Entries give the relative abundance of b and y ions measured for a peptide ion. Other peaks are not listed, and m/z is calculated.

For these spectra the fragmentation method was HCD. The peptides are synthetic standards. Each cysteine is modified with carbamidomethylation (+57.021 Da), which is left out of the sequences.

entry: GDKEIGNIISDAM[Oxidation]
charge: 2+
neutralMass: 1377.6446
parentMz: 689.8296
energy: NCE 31
peakList:
- {mz: 166.053, intensity: 100, assignment: "y1+"}
- {mz: 237.090, intensity: 66, assignment: "y2+"}
- {mz: 301.151, intensity: 10, assignment: "b3+"}
- {mz: 352.117, intensity: 17, assignment: "y3+"}
- {mz: 430.193, intensity: 21, assignment: "b4+"}
- {mz: 439.149, intensity: 59, assignment: "y4+"}
- {mz: 543.277, intensity: 28, assignment: "b5+"}
- {mz: 552.233, intensity: 28, assignment: "y5+"}
- {mz: 571.788, intensity: 3, assignment: "b11++"}
- {mz: 600.299, intensity: 10, assignment: "b6+"}
- {mz: 661.319, intensity: 62, assignment: "y12++"}
- {mz: 665.317, intensity: 7, assignment: "y6+"}
- {mz: 714.342, intensity: 14, assignment: "b7+"}
- {mz: 827.426, intensity: 34, assignment: "b8+"}
- {mz: 836.382, intensity: 7, assignment: "y8+"}
- {mz: 940.510, intensity: 24, assignment: "b9+"}
- {mz: 1027.542, intensity: 7, assignment: "b10+"}
- {mz: 1142.569, intensity: 14, assignment: "b11+"}
- {mz: 1213.606, intensity: 10, assignment: "b12+"}

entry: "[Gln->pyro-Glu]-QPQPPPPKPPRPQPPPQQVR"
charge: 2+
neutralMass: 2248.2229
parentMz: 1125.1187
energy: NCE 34
peakList:
- {mz: 175.119, intensity: 38, assignment: "y1+"}
- {mz: 209.092, intensity: 2, assignment: "b2+"}
- {mz: 274.187, intensity: 5, assignment: "y2+"}
- {mz: 337.151, intensity: 100, assignment: "b3+"}
- {mz: 402.246, intensity: 4, assignment: "y3+"}
- {mz: 434.203, intensity: 33, assignment: "b4+"}
- {mz: 531.256, intensity: 3, assignment: "b5+"}
- {mz: 698.894, intensity: 6, assignment: "y12++"}
- {mz: 724.410, intensity: 4, assignment: "y6+"}
- {mz: 811.944, intensity: 4, assignment: "b15++"}
- {mz: 821.463, intensity: 25, assignment: "y7+"}
- {mz: 908.521, intensity: 3, assignment: "y16++"}
- {mz: 949.521, intensity: 9, assignment: "y8+"}
- {mz: 957.047, intensity: 33, assignment: "y17++"}
- {mz: 1021.076, intensity: 6, assignment: "y18++"}
- {mz: 1038.063, intensity: 5, assignment: "b19++"}
- {mz: 1046.574, intensity: 17, assignment: "y9+"}
- {mz: 1047.562, intensity: 18, assignment: "b10+"}
- {mz: 1203.663, intensity: 7, assignment: "b11+"}
- {mz: 1396.781, intensity: 9, assignment: "y12+"}
- {mz: 1428.775, intensity: 8, assignment: "b13+"}

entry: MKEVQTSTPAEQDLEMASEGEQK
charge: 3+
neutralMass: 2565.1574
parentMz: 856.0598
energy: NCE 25
peakList:
- {mz: 147.113, intensity: 10, assignment: "y1+"}
- {mz: 260.143, intensity: 5, assignment: "b2+"}
- {mz: 275.171, intensity: 10, assignment: "y2+"}
- {mz: 461.235, intensity: 30, assignment: "y4+"}
- {mz: 488.254, intensity: 12, assignment: "b4+"}
- {mz: 590.278, intensity: 19, assignment: "y5+"}
- {mz: 601.790, intensity: 8, assignment: "b11++"}
- {mz: 616.312, intensity: 17, assignment: "b5+"}
- {mz: 677.310, intensity: 78, assignment: "y6+"}
- {mz: 682.804, intensity: 8, assignment: "y12++"}
- {mz: 717.360, intensity: 11, assignment: "b6+"}
- {mz: 723.332, intensity: 50, assignment: "b13++"}
- {mz: 748.347, intensity: 84, assignment: "y7+"}
- {mz: 779.875, intensity: 26, assignment: "b14++"}
- {mz: 804.392, intensity: 11, assignment: "b7+"}
- {mz: 831.370, intensity: 58, assignment: "y15++"}
- {mz: 844.396, intensity: 62, assignment: "b15++"}
- {mz: 879.388, intensity: 100, assignment: "y8+"}
- {mz: 881.894, intensity: 13, assignment: "y16++"}
- {mz: 905.440, intensity: 54, assignment: "b8+"}
- {mz: 909.916, intensity: 13, assignment: "b16++"}
- {mz: 925.410, intensity: 10, assignment: "y17++"}
- {mz: 945.435, intensity: 12, assignment: "b17++"}
- {mz: 975.933, intensity: 7, assignment: "y18++"}
- {mz: 1008.430, intensity: 89, assignment: "y9+"}
- {mz: 1053.472, intensity: 5, assignment: "b19++"}
- {mz: 1073.530, intensity: 16, assignment: "b10+"}
- {mz: 1121.514, intensity: 21, assignment: "y10+"}
- {mz: 1146.504, intensity: 5, assignment: "b21++"}
- {mz: 1202.572, intensity: 20, assignment: "b11+"}
- {mz: 1236.541, intensity: 31, assignment: "y11+"}
- {mz: 1330.631, intensity: 6, assignment: "b12+"}
- {mz: 1364.600, intensity: 13, assignment: "y12+"}

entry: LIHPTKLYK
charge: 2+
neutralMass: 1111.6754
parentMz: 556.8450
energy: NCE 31
peakList:
- {mz: 147.113, intensity: 12, assignment: "y1+"}
- {mz: 227.175, intensity: 3, assignment: "b2+"}
- {mz: 310.176, intensity: 10, assignment: "y2+"}
- {mz: 364.234, intensity: 54, assignment: "b3+"}
- {mz: 375.231, intensity: 7, assignment: "y6++"}
- {mz: 423.260, intensity: 6, assignment: "y3+"}
- {mz: 443.761, intensity: 84, assignment: "y7++"}
- {mz: 500.303, intensity: 3, assignment: "y8++"}
- {mz: 551.355, intensity: 3, assignment: "y4+"}
- {mz: 652.403, intensity: 8, assignment: "y5+"}
- {mz: 690.430, intensity: 3, assignment: "b6+"}
- {mz: 749.456, intensity: 100, assignment: "y6+"}
- {mz: 803.514, intensity: 3, assignment: "b7+"}
- {mz: 886.515, intensity: 17, assignment: "y7+"}
- {mz: 966.577, intensity: 4, assignment: "b8+"}

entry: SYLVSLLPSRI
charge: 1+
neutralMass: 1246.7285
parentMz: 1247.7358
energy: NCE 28
peakList:
- {mz: 251.103, intensity: 11, assignment: "b2+"}
- {mz: 364.187, intensity: 45, assignment: "b3+"}
- {mz: 463.255, intensity: 23, assignment: "b4+"}
- {mz: 472.288, intensity: 79, assignment: "y4+"}
- {mz: 550.287, intensity: 23, assignment: "b5+"}
- {mz: 585.372, intensity: 34, assignment: "y5+"}
- {mz: 663.371, intensity: 66, assignment: "b6+"}
- {mz: 698.456, intensity: 23, assignment: "y6+"}
- {mz: 776.455, intensity: 45, assignment: "b7+"}
- {mz: 785.488, intensity: 13, assignment: "y7+"}
- {mz: 884.556, intensity: 15, assignment: "y8+"}
- {mz: 1116.641, intensity: 100, assignment: "b10+"}

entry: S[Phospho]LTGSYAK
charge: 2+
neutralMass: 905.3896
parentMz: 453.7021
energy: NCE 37
peakList:
- {mz: 147.113, intensity: 100, assignment: "y1+"}
- {mz: 218.150, intensity: 33, assignment: "y2+"}
- {mz: 281.090, intensity: 3, assignment: "b2+"}
- {mz: 381.213, intensity: 5, assignment: "y3+"}
- {mz: 468.245, intensity: 12, assignment: "y4+"}
- {mz: 525.267, intensity: 21, assignment: "y5+"}
- {mz: 626.314, intensity: 17, assignment: "y6+"}

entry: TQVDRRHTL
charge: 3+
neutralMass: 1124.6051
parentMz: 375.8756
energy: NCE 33
peakList:
- {mz: 132.102, intensity: 6, assignment: "y1+"}
- {mz: 230.114, intensity: 14, assignment: "b2+"}
- {mz: 233.150, intensity: 17, assignment: "y2+"}
- {mz: 341.709, intensity: 98, assignment: "y5++"}
- {mz: 370.208, intensity: 14, assignment: "y3+"}
- {mz: 399.222, intensity: 8, assignment: "y6++"}
- {mz: 447.239, intensity: 12, assignment: "b7++"}
- {mz: 448.757, intensity: 100, assignment: "y7++"}
- {mz: 512.786, intensity: 79, assignment: "y8++"}
- {mz: 526.310, intensity: 6, assignment: "y4+"}

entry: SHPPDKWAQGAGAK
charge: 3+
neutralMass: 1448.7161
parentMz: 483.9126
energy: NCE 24
peakList:
- {mz: 225.098, intensity: 34, assignment: "b2+"}
- {mz: 403.230, intensity: 1, assignment: "y5+"}
- {mz: 531.289, intensity: 1, assignment: "y6+"}
- {mz: 564.793, intensity: 5, assignment: "y11++"}
- {mz: 602.326, intensity: 3, assignment: "y7+"}
- {mz: 613.320, intensity: 100, assignment: "y12++"}
- {mz: 788.405, intensity: 1, assignment: "y8+"}

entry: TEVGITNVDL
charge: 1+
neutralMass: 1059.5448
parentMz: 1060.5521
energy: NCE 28
peakList:
- {mz: 132.102, intensity: 2, assignment: "y1+"}
- {mz: 231.098, intensity: 40, assignment: "b2+"}
- {mz: 247.129, intensity: 5, assignment: "y2+"}
- {mz: 330.166, intensity: 27, assignment: "b3+"}
- {mz: 346.197, intensity: 15, assignment: "y3+"}
- {mz: 387.187, intensity: 97, assignment: "b4+"}
- {mz: 460.240, intensity: 9, assignment: "y4+"}
- {mz: 500.271, intensity: 63, assignment: "b5+"}
- {mz: 561.288, intensity: 37, assignment: "y5+"}
- {mz: 601.319, intensity: 33, assignment: "b6+"}
- {mz: 674.372, intensity: 4, assignment: "y6+"}
- {mz: 715.362, intensity: 40, assignment: "b7+"}
- {mz: 731.393, intensity: 8, assignment: "y7+"}
- {mz: 814.430, intensity: 100, assignment: "b8+"}
- {mz: 830.462, intensity: 18, assignment: "y8+"}
- {mz: 929.457, intensity: 14, assignment: "b9+"}

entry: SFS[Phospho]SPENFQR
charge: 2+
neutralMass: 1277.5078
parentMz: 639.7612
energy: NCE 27
peakList:
- {mz: 175.119, intensity: 12, assignment: "y1+"}
- {mz: 235.108, intensity: 25, assignment: "b2+"}
- {mz: 303.178, intensity: 7, assignment: "y2+"}
- {mz: 395.696, intensity: 26, assignment: "y6++"}
- {mz: 402.106, intensity: 5, assignment: "b3+"}
- {mz: 439.212, intensity: 3, assignment: "y7++"}
- {mz: 450.246, intensity: 10, assignment: "y3+"}
- {mz: 564.289, intensity: 10, assignment: "y4+"}
- {mz: 693.331, intensity: 13, assignment: "y5+"}
- {mz: 790.384, intensity: 100, assignment: "y6+"}
- {mz: 877.416, intensity: 26, assignment: "y7+"}
- {mz: 1044.415, intensity: 28, assignment: "y8+"}

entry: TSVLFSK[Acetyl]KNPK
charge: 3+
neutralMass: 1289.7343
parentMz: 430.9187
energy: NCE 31
peakList:
- {mz: 147.113, intensity: 15, assignment: "y1+"}
- {mz: 189.087, intensity: 30, assignment: "b2+"}
- {mz: 244.166, intensity: 38, assignment: "y2+"}
- {mz: 288.155, intensity: 4, assignment: "b3+"}
- {mz: 328.708, intensity: 4, assignment: "y5++"}
- {mz: 358.208, intensity: 30, assignment: "y3+"}
- {mz: 372.224, intensity: 31, assignment: "y6++"}
- {mz: 445.758, intensity: 100, assignment: "y7++"}
- {mz: 486.303, intensity: 21, assignment: "y4+"}
- {mz: 502.300, intensity: 99, assignment: "y8++"}
- {mz: 551.835, intensity: 36, assignment: "y9++"}
- {mz: 595.351, intensity: 36, assignment: "y10++"}
- {mz: 656.409, intensity: 21, assignment: "y5+"}
- {mz: 743.441, intensity: 96, assignment: "y6+"}
- {mz: 890.509, intensity: 88, assignment: "y7+"}
- {mz: 1003.594, intensity: 27, assignment: "y8+"}

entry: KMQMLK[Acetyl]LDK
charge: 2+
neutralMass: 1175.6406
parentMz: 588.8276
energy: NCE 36
peakList:
- {mz: 147.113, intensity: 58, assignment: "y1+"}
- {mz: 260.143, intensity: 24, assignment: "b2+"}
- {mz: 262.140, intensity: 76, assignment: "y2+"}
- {mz: 375.224, intensity: 55, assignment: "y3+"}
- {mz: 388.201, intensity: 18, assignment: "b3+"}
- {mz: 519.242, intensity: 11, assignment: "b4+"}
- {mz: 545.329, intensity: 90, assignment: "y4+"}
- {mz: 632.326, intensity: 34, assignment: "b5+"}
- {mz: 658.413, intensity: 53, assignment: "y5+"}
- {mz: 789.454, intensity: 74, assignment: "y6+"}
- {mz: 802.431, intensity: 29, assignment: "b6+"}
- {mz: 915.515, intensity: 11, assignment: "b7+"}
- {mz: 917.512, intensity: 82, assignment: "y7+"}
- {mz: 1030.542, intensity: 18, assignment: "b8+"}
- {mz: 1048.553, intensity: 100, assignment: "y8+"}

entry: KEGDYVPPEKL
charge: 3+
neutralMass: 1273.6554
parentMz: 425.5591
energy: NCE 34
peakList:
- {mz: 132.102, intensity: 12, assignment: "y1+"}
- {mz: 243.650, intensity: 3, assignment: "y4++"}
- {mz: 258.145, intensity: 11, assignment: "b2+"}
- {mz: 260.197, intensity: 35, assignment: "y2+"}
- {mz: 292.176, intensity: 51, assignment: "y5++"}
- {mz: 315.166, intensity: 8, assignment: "b3+"}
- {mz: 389.239, intensity: 7, assignment: "y3+"}
- {mz: 430.193, intensity: 24, assignment: "b4+"}
- {mz: 486.292, intensity: 50, assignment: "y4+"}
- {mz: 583.345, intensity: 100, assignment: "y5+"}
- {mz: 593.257, intensity: 58, assignment: "b5+"}
- {mz: 692.325, intensity: 10, assignment: "b6+"}

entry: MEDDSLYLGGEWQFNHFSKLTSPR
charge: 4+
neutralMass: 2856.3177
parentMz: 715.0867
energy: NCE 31
peakList:
- {mz: 175.119, intensity: 7, assignment: "y1+"}
- {mz: 261.090, intensity: 25, assignment: "b2+"}
- {mz: 272.172, intensity: 9, assignment: "y2+"}
- {mz: 359.204, intensity: 10, assignment: "y3+"}
- {mz: 376.117, intensity: 7, assignment: "b3+"}
- {mz: 460.251, intensity: 18, assignment: "y4+"}
- {mz: 468.269, intensity: 2, assignment: "y8++"}
- {mz: 491.144, intensity: 8, assignment: "b4+"}
- {mz: 536.799, intensity: 8, assignment: "y9++"}
- {mz: 549.951, intensity: 3, assignment: "y13+++"}
- {mz: 573.336, intensity: 17, assignment: "y5+"}
- {mz: 578.176, intensity: 5, assignment: "b5+"}
- {mz: 593.820, intensity: 6, assignment: "y10++"}
- {mz: 611.973, intensity: 4, assignment: "y15+++"}
- {mz: 630.980, intensity: 10, assignment: "y16+++"}
- {mz: 667.354, intensity: 22, assignment: "y11++"}
- {mz: 668.674, intensity: 7, assignment: "y17+++"}
- {mz: 691.260, intensity: 15, assignment: "b6+"}
- {mz: 701.430, intensity: 5, assignment: "y6+"}
- {mz: 723.029, intensity: 2, assignment: "y18+++"}
- {mz: 731.383, intensity: 14, assignment: "y12++"}
- {mz: 788.462, intensity: 15, assignment: "y7+"}
- {mz: 824.423, intensity: 36, assignment: "y13++"}
- {mz: 854.324, intensity: 10, assignment: "b7+"}
- {mz: 866.419, intensity: 2, assignment: "y22+++"}
- {mz: 888.944, intensity: 6, assignment: "y14++"}
- {mz: 909.433, intensity: 5, assignment: "y23+++"}
- {mz: 917.455, intensity: 22, assignment: "y15++"}
- {mz: 935.531, intensity: 14, assignment: "y8+"}
- {mz: 945.966, intensity: 100, assignment: "y16++"}
- {mz: 1002.508, intensity: 39, assignment: "y17++"}
- {mz: 1072.590, intensity: 9, assignment: "y9+"}
- {mz: 1084.040, intensity: 18, assignment: "y18++"}
- {mz: 1140.582, intensity: 2, assignment: "y19++"}
- {mz: 1186.633, intensity: 9, assignment: "y10+"}
- {mz: 1333.701, intensity: 8, assignment: "y11+"}
- {mz: 1461.760, intensity: 2, assignment: "y12+"}